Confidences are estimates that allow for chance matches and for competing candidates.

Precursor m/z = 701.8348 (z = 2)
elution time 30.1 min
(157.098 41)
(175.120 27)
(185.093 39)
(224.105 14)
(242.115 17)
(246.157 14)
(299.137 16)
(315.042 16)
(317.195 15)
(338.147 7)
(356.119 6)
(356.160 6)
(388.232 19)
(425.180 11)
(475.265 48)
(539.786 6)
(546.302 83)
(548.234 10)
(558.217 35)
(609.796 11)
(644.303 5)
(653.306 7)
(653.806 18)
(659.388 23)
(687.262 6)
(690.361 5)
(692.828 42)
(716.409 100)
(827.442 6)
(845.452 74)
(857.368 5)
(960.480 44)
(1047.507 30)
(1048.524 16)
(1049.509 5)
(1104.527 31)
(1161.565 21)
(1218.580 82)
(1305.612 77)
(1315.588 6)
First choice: PSGGGSDEGLASAAAR
Probability correct: 99%
Other contenders: none
Molecular formula: C55H91N19O24 | Precursor error: +4.7 ppm | Intensity explained: 92% | Bond coverage: 15 of 15 | Source protein: Cyclin-dependent kinase 4 inhibitor B (CDKN2B, P42772) | Position in protein: 9-24 | Order not fixed by the main ion series: none
Peaks accounted for: 157.098 is a2+, 175.120 is y1+, 185.093 is b2+, 224.105 is b3-H2O+, 242.115 is b3+, 246.157 is y2+, 299.137 is b4+, 317.195 is y3+, 338.147 is b5-H2O+, 356.160 is b5+, 388.232 is y4+, 425.180 is b6-H2O+, 475.265 is y5+, 546.302 is y6+, 558.217 is b7+, 609.796 is y14++, 644.303 is y15-H2O++, 653.306 is y15++, 659.388 is y7+, 687.262 is b8+, 692.828 is prec-H2O++, 716.409 is y8+, 827.442 is y9-H2O+, 845.452 is y9+, 857.368 is b10+, 960.480 is y10+, 1047.507 is y11+, 1104.527 is y12+, 1161.565 is y13+, 1218.580 is y14+, 1305.612 is y15+

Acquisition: Sample origin: Homo sapiens. Note that fragmentation was by HCD.